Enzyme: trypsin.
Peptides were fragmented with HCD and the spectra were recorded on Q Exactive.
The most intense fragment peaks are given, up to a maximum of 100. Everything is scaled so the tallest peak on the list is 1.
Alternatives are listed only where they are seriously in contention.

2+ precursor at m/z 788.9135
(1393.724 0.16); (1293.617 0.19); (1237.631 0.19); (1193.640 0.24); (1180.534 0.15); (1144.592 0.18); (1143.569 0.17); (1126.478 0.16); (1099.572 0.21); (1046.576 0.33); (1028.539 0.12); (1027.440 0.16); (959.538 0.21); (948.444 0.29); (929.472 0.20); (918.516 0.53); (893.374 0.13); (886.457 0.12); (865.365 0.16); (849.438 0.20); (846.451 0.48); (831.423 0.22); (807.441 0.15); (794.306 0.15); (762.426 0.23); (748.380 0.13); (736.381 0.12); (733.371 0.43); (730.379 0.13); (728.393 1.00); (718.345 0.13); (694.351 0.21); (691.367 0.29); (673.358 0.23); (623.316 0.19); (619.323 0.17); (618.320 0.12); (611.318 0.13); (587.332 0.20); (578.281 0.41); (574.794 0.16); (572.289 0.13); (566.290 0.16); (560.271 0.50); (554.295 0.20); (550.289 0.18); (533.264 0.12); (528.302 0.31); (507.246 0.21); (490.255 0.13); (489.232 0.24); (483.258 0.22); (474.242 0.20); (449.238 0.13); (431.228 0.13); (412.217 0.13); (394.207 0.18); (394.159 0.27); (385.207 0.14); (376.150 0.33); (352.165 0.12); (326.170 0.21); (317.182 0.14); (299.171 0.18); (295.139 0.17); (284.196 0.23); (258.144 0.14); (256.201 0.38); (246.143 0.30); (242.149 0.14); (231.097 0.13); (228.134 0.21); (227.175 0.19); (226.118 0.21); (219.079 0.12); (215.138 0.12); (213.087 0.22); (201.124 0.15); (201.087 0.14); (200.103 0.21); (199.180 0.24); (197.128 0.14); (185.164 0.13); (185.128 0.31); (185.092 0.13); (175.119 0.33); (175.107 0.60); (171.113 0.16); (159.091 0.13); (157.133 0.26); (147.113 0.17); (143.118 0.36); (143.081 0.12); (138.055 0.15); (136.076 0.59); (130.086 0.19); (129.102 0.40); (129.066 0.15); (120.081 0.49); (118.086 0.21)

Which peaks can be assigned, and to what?
118.086 y1+ | 175.107 y2+ | 246.143 y3+ | 317.182 y4+ | 728.393 y9+ | 886.457 y11+ | 231.097 b2+ | 394.159 b3+ | 507.246 b4+ | 578.281 b5+ | 691.367 b6+ | 748.380 b7+ | 849.438 b8+ | 228.134 y3-H2O+ | 299.171 y4-H2O+ | 213.087 b2-H2O+ | 376.150 b3-H2O+ | 489.232 b4-H2O+ | 560.271 b5-H2O+ | 673.358 b6-H2O+ | 730.379 b7-H2O+ | 831.423 b8-H2O+ | 1143.569 b12-H2O+ | 550.289 a5+ | 200.103 internal AAG | 226.118 internal PGA | 242.149 internal ALG | 258.144 internal ASV | 412.217 internal PGASV | 449.238 internal TYLA | 483.258 internal PGASVA | 136.076 immonium Y

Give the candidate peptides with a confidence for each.
ETYLALGTPGASVAAGV
Confidence: almost certain